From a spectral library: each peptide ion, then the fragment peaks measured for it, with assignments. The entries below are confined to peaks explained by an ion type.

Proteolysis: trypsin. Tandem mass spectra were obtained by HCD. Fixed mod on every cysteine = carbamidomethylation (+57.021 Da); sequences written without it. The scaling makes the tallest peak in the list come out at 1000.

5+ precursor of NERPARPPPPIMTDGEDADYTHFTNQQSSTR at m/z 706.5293
187.070 ; intensité 160 int. GE
302.098 ; intensité 154 int. DGE
363.199 ; intensité 143 y3
411.222 ; intensité 284 b7^2
450.229 ; intensité 454 y4
578.288 ; intensité 219 y5
613.342 ; intensité 1000 b11^2
653.807 ; intensité 116 y11^2
678.862 ; intensité 816 b12^2
702.924 ; intensité 197 precursor-H2O^5
703.127 ; intensité 242 precursor-NH3^5
703.326 ; intensité 363 precursor-NH3^5 13C
703.525 ; intensité 183 precursor-NH3^5 13C2
703.727 ; intensité 146 precursor-NH3^5 13C3
729.386 ; intensité 221 b13^2
735.344 ; intensité 166 y12^2
786.899 ; intensité 409 b14^2
792.855 ; intensité 333 y13^2
815.409 ; intensité 333 b15^2
820.390 ; intensité 109 y7
828.372 ; intensité 241 y14^2
879.929 ; intensité 121 b16^2
885.885 ; intensité 486 y15^2
921.435 ; intensité 154 y8
937.440 ; intensité 168 b17^2
978.915 ; intensité 198 y17^2
1036.419 ; intensité 125 y18^2
1068.500 ; intensité 205 y9
1086.949 ; intensité 115 y19^2
1087.453 ; intensité 167 y19^2 13C
Assignment confidence: 99%

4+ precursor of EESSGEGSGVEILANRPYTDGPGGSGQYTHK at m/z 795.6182
187.071 ; intensité 241 int. GE
231.097 ; intensité 410 a2
241.081 ; intensité 394 b2-H2O
259.091 ; intensité 363 b2
284.171 ; intensité 228 y2
328.113 ; intensité 222 b3-H2O
415.144 ; intensité 209 b4-H2O
472.166 ; intensité 148 b5-H2O
516.246 ; intensité 240 y10^2
544.758 ; intensité 191 y11^2
601.209 ; intensité 233 b6-H2O
791.114 ; intensité 815 precursor-H2O^4
791.364 ; intensité 1000 precursor-NH3^4
806.398 ; intensité 150 y23^3
854.414 ; intensité 688 y25^3
897.426 ; intensité 157 y26^3
916.437 ; intensité 379 y27^3
917.923 ; intensité 180 y17^2
934.439 ; intensité 208 y9
945.447 ; intensité 192 y28^3
953.442 ; intensité 552 y18^2
974.461 ; intensité 387 y29^3
1009.985 ; intensité 514 y19^2
1066.521 ; intensité 220 y20^2
1088.508 ; intensité 228 y11
1131.043 ; intensité 288 y21^2
Assignment confidence: 99%